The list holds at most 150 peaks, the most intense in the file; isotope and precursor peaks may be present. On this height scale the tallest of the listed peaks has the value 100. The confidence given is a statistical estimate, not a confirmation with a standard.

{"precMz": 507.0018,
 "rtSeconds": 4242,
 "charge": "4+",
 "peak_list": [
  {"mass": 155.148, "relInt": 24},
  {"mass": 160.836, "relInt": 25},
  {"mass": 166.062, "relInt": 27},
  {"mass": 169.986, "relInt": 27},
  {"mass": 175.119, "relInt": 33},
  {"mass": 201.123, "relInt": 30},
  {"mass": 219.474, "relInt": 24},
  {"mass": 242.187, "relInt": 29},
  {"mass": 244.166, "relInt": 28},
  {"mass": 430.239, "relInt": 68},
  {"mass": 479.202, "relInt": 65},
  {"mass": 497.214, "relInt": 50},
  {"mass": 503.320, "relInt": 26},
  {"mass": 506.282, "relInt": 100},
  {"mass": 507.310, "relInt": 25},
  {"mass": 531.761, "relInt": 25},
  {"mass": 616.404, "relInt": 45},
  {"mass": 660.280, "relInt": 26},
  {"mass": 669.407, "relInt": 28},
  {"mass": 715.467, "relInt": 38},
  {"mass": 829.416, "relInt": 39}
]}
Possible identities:
- HNSGTYNNQYMVLDLKK 90%
PTMs: none; Chemical formula: C88H137N25O28S; Theoretical neutral mass: 2023.9786 Da; Error: -0.2 ppm; Cleavages seen: 5 of 16; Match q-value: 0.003; Protein's organism: Mus musculus; Neutral mass: 2023.978 Da; Order not shown by the fragments: H1-T5, N7-M11, D14-K17
Explained peaks: 479.202 = b5-H2O; 497.214 = b5; 503.320 = y4; 616.404 = y5; 660.280 = b6; 715.467 = y6

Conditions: Source species: Mus musculus. Enzyme used for proteolysis: trypsin. Note that the data were acquired on Orbitrap Exploris 480 with HCD fragmentation.